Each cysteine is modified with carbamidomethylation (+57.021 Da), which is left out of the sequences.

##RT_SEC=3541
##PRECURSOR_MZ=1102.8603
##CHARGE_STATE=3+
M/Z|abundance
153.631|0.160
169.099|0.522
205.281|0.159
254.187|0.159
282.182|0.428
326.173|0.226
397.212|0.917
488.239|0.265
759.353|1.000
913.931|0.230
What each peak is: y4 at 488.239 | y7 +PSS at 759.353 | y17^2 at 913.931 | b3 +DLP at 326.173 | b4 +A at 397.212 | internal PA at 169.099 | internal LPA at 282.182
Interpretation: DLPAIPGVTSPTSDEPPMQASQSQLPSSPEDK - 60%; or another sequence or form - 40%

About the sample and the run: Sample: Mus musculus. Proteins were subjected to digestion with trypsin. The mass spectrometer used for acquisition was Q Exactive.